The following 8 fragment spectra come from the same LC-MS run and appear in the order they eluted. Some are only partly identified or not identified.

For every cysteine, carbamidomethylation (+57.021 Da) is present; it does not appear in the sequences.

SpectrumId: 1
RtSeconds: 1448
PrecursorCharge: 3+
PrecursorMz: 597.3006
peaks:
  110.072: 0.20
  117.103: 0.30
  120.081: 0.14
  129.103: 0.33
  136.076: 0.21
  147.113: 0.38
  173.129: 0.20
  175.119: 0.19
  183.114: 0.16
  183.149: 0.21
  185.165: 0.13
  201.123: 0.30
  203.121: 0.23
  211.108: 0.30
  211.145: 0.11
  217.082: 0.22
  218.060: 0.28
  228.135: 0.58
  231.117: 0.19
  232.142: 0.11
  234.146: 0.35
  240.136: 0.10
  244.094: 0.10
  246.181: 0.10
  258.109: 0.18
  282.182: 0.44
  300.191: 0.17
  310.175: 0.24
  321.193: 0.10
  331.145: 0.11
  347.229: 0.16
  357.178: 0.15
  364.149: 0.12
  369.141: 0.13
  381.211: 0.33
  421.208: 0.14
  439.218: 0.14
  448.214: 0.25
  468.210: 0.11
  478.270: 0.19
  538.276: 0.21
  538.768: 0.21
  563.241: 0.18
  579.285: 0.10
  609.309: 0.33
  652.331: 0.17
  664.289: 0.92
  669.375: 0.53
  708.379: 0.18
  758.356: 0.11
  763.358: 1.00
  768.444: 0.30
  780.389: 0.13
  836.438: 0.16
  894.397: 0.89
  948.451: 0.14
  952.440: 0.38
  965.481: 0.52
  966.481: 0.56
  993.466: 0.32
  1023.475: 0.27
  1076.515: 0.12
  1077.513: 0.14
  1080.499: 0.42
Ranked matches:
#1 GPPGESVVGAPGAPGTPGER via the M+1 peak, probability 35%
Neutral mass: 1788.880 Da (M+1 peak)
Explained peaks:
* 175.119 = y1+
* 357.178 = y7++
* 421.208 = y9++
* 780.389 = b9+

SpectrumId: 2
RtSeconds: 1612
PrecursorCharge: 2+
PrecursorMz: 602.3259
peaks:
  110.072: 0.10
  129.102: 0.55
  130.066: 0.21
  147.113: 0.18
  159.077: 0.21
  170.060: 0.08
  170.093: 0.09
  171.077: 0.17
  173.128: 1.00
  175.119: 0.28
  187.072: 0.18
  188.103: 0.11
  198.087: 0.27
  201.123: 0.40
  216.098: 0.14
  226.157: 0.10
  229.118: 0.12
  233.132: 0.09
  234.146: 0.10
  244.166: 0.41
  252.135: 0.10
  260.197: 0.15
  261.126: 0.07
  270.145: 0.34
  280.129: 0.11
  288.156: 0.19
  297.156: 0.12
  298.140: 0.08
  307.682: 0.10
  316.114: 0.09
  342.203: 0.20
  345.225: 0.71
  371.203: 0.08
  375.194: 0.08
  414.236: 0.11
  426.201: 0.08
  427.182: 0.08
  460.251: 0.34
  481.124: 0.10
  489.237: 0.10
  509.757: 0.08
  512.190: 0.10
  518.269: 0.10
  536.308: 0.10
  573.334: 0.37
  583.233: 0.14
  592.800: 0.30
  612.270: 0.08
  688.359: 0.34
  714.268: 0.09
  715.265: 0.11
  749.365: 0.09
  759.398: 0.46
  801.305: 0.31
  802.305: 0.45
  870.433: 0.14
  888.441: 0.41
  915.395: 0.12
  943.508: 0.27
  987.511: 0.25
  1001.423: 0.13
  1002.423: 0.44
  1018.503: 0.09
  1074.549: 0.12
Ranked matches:
#1 MKGDVDISLPK via the M+1 peak, probability 70%
Neutral mass: 1202.637 Da (M+1 peak)
Explained peaks:
* 147.113 = y1+
* 244.166 = y2+
* 943.508 = y9+
* 536.308 = y10++
* 129.102 = y1-H2O+
* 226.157 = y2-H2O+

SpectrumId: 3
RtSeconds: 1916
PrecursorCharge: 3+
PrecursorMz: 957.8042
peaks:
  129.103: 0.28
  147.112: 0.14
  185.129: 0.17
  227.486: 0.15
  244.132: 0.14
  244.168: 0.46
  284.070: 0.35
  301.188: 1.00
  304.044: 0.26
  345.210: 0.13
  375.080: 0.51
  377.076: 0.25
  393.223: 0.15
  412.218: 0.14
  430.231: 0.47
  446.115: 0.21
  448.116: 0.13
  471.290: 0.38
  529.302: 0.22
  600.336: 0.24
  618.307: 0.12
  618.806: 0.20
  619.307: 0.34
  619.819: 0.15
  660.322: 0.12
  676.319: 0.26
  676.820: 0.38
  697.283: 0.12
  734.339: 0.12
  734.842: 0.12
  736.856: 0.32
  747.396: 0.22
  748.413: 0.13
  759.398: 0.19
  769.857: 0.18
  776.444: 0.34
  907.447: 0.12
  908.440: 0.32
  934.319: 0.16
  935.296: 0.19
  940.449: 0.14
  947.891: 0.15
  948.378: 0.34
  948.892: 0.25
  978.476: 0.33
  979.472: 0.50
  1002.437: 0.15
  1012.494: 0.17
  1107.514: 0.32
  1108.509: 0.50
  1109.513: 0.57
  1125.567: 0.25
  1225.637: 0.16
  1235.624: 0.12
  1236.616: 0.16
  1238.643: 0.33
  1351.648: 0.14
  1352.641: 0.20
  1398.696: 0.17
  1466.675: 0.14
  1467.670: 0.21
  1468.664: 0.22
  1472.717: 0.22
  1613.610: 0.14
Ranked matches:
#1 LAAAEQYHQILCPGPSQDDPAHPLNK via the M+1 peak, probability 90%
Calculated mass: 2869.3817 Da
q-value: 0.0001
Organism: Bos taurus
Neutral mass: 2870.391 Da (M+1 peak)
Explained peaks:
* 147.112 = y1+
* 471.290 = y4+
* 776.444 = y7+
* 1472.717 = y14+
* 736.856 = y14++
* 185.129 = b2+
* 1012.494 = b9+
* 1125.567 = b10+
* 1238.643 = b11+
* 619.819 = b11++
* 1398.696 = b12+
* 129.103 = y1-H2O+
* 244.132 = y2-NH3+

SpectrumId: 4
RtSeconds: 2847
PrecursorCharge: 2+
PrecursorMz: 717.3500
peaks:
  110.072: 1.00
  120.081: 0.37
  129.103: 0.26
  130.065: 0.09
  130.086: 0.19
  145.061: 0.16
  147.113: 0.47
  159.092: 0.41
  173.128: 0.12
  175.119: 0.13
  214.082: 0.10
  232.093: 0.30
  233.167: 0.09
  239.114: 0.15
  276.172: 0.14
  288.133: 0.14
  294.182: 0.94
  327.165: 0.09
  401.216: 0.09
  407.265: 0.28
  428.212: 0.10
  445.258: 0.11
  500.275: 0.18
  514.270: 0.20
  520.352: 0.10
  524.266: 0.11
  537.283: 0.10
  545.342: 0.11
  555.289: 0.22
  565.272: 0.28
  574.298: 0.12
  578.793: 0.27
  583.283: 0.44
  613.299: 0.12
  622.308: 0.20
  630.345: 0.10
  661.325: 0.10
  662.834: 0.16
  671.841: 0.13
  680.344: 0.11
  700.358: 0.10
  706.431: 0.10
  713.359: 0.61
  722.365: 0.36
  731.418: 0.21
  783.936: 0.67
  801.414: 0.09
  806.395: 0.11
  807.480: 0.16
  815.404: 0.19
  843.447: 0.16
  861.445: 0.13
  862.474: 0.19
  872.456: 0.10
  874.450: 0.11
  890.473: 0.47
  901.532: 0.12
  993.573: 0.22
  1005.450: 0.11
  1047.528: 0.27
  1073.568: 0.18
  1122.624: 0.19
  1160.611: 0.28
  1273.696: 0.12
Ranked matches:
#1 AAGCGDGIWSLAVR via the M+1 peak, probability 60%
Neutral mass: 1432.685 Da (M+1 peak)
Explained peaks:
* 175.119 = y1+
* 545.342 = y5+
* 731.418 = y6+
* 901.532 = y8+
* 1073.568 = y10+
* 537.283 = y10++
* 500.275 = y9-NH3++
* 159.092 = immonium W

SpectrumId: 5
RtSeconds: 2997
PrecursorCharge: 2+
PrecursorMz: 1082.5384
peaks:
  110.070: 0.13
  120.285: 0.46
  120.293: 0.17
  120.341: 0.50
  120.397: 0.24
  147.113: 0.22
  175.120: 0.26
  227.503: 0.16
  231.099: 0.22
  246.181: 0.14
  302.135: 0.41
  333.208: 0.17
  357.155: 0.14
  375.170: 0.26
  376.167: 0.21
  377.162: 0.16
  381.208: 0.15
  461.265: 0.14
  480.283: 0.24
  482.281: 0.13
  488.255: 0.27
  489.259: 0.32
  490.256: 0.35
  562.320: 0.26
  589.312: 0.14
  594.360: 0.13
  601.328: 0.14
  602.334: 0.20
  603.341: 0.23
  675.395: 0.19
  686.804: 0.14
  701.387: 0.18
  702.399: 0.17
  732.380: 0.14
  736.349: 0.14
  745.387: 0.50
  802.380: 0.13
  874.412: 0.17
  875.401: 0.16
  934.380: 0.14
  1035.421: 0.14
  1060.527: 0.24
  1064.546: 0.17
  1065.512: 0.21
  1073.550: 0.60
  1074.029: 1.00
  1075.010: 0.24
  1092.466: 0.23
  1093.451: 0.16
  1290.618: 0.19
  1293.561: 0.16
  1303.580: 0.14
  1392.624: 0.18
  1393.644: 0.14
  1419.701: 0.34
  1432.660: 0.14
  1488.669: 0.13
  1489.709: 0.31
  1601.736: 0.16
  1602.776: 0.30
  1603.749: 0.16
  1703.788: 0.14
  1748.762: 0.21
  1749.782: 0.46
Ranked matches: unknown
Neutral mass: 2163.062 Da

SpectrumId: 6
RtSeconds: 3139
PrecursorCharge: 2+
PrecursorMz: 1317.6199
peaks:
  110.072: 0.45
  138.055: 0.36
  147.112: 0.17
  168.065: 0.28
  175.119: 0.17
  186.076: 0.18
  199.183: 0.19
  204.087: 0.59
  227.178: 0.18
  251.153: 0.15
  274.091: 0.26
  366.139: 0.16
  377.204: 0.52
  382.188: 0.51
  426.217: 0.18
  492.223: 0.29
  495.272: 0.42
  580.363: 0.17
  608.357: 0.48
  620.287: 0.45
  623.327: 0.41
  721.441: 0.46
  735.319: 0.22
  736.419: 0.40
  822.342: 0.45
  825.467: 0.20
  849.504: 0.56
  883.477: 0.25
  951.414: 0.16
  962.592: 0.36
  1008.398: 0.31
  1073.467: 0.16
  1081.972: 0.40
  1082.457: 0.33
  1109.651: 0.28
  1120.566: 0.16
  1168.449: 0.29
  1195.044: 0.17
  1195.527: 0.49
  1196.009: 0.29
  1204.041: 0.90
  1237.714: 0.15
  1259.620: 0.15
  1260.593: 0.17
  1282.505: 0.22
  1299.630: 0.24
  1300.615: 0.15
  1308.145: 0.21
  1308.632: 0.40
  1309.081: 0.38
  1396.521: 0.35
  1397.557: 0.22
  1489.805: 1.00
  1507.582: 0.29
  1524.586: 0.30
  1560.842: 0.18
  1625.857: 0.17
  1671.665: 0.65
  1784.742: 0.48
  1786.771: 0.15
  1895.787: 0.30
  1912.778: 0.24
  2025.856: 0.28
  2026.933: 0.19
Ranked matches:
#1 LLPFHLQLFQNNCGESDQDTEK via the M+1 peak, probability 99%
Calculated mass: 2632.2228 Da
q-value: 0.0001
Organism: Bos taurus
Neutral mass: 2633.225 Da (M+1 peak)
Explained peaks:
* 147.112 = y1+
* 377.204 = y3+
* 492.223 = y4+
* 620.287 = y5+
* 735.319 = y6+
* 822.342 = y7+
* 1008.398 = y9+
* 1168.449 = y10+
* 1282.505 = y11+
* 1396.521 = y12+
* 1524.586 = y13+
* 1671.665 = y14+
* 1784.742 = y15+
* 1912.778 = y16+
* 2025.856 = y17+
* 1081.972 = y18++
* 1204.041 = y20++
* 1260.593 = y21++
* 227.178 = b2+
* 608.357 = b5+
* 721.441 = b6+
* 849.504 = b7+
* 962.592 = b8+
* 1109.651 = b9+
* 1237.714 = b10+
* 1625.857 = b13+
* 1507.582 = y13-NH3+
* 1895.787 = y16-NH3+
* 1073.467 = y18-NH3++
* 1195.044 = y20-H2O++
* 1195.527 = y20-NH3++
* 199.183 = a2+
* 580.363 = a5+
* 251.153 = int(HL)
* 382.188 = int(PFH)
* 495.272 = int(LPFH)
* 623.327 = int(PFHLQ)
* 736.419 = int(PFHLQL)
* 110.072 = immonium H

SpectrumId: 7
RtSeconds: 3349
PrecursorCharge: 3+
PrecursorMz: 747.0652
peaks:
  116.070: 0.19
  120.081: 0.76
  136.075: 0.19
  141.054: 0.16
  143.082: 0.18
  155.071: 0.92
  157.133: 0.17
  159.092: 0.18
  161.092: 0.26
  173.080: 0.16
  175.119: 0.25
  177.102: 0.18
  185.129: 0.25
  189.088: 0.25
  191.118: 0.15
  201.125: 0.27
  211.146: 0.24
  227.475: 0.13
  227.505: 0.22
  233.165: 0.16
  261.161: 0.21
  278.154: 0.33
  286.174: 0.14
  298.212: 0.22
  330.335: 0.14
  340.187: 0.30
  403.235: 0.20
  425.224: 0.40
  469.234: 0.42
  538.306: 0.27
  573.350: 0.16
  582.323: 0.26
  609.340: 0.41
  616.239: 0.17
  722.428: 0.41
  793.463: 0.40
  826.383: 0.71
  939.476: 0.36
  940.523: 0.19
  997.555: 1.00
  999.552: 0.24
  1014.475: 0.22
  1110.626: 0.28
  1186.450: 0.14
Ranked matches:
#1 STPLEELEDIIGFALALFMK via the M+2 peak, probability 99%
Calculated mass: 2236.1701 Da
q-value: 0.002
Organism: Bos taurus
Neutral mass: 2238.174 Da (M+2 peak)
Explained peaks:
* 278.154 = y2+
* 425.224 = y3+
* 538.306 = y4+
* 609.340 = y5+
* 722.428 = y6+
* 793.463 = y7+
* 940.523 = y8+
* 997.555 = y9+
* 1110.626 = y10+
* 189.088 = b2+
* 1014.475 = b9+
* 161.092 = a2+
* 157.133 = int(AL-CO)
* 185.129 = int(AL)
* 211.146 = int(PL)
* 233.165 = int(LF-CO)
* 261.161 = int(LF)
* 298.212 = int(LAL)
* 340.187 = int(PLE)
* 403.235 = int(FALA)
* 120.081 = immonium F

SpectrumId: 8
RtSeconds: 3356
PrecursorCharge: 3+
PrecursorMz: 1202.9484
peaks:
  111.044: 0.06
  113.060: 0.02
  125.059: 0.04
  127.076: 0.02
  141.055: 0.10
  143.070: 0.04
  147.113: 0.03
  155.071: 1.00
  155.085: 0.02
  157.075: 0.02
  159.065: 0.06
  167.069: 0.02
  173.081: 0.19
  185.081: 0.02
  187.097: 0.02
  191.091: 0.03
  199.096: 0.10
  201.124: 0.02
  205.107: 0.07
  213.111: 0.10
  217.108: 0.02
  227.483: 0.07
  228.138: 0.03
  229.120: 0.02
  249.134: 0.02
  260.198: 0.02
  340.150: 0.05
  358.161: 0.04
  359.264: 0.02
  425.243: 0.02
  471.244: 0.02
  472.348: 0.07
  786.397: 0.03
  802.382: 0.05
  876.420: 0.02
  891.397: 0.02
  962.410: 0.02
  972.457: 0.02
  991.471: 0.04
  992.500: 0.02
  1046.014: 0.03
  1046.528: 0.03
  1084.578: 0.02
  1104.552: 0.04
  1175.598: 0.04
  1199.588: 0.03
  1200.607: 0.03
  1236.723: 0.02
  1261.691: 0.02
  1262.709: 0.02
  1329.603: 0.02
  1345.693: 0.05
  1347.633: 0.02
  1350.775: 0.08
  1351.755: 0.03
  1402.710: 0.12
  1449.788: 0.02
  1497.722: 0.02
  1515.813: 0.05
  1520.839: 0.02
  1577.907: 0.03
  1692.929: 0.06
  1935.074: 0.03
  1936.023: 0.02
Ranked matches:
#1 KLDLNSDGQLDFQEFLNLIGGLAIACHESFIK via the M+1 peak, probability 80%
#2 KLDLNSDGQLDFQEFLN(+0.98)LIGGLAIACHESFIK, probability 10%
Organism: Bos taurus
Neutral mass: 3605.823 Da (M+1 peak)
Explained peaks, taking the likeliest candidate:
* 147.113 = y1+
* 260.198 = y2+
* 991.471 = y8+
* 1104.552 = y9+
* 1175.598 = y10+
* 1345.693 = y12+
* 1402.710 = y13+
* 1515.813 = y14+
* 786.397 = b7+
* 1084.578 = b10+
* 1199.588 = b11+
* 802.382 = b14++
* 1046.014 = b18++

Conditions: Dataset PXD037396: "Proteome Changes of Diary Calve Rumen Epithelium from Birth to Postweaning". Sample source (organism): Bos taurus. Rumen epithelium ground in liquid nitrogen, lysed in urea buffer, reduced, alkylated, acetone precipitated, trypsin digested and C18 desalted. Label-free nanoLC-MS/MS on a C18 column with a Q Exactive HF, data-dependent top-40 HCD. Experimental condition: strain: Holstein; material: rumen epithelium. The peptides come from proteins digested with trypsin. Peptides were fragmented with HCD and the spectra were recorded on Q Exactive HF.